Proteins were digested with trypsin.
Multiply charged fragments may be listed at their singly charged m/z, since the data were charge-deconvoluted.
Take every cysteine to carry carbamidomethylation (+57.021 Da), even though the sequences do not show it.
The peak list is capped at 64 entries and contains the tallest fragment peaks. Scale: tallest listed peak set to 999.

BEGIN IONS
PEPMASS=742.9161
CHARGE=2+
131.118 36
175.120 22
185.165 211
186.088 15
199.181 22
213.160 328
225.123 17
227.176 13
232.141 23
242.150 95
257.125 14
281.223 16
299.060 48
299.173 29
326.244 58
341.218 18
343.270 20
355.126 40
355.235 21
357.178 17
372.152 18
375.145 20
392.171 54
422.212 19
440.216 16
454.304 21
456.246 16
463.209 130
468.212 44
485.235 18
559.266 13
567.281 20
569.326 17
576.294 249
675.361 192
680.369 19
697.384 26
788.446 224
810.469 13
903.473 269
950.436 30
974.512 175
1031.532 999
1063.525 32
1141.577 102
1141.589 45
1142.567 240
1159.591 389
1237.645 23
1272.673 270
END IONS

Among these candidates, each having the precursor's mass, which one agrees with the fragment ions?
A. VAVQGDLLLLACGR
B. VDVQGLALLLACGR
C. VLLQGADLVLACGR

Option C.

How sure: 99%
Peak identities: 175.120 y1, 185.165 a2, 186.088 internal-QG, 199.181 internal-LL-CO, 213.160 b2, 227.176 internal-LL, 232.141 y2, 242.150 internal-LQ, 257.125 internal-QGA, 299.173 internal-LQG, 326.244 b3, 355.235 internal-LLQ, 357.178 internal-GADL, 372.152 internal-QGAD, 375.145 y3-NH3, 392.171 y3, 454.304 b4, 463.209 y4, 559.266 y5-NH3, 576.294 y5, 675.361 y6, 697.384 b7, 788.446 y7, 810.469 b8, 903.473 y8, 974.512 y9, 1031.532 y10, 1141.577 y11-H2O, 1142.567 y11-NH3, 1159.591 y11, 1272.673 y12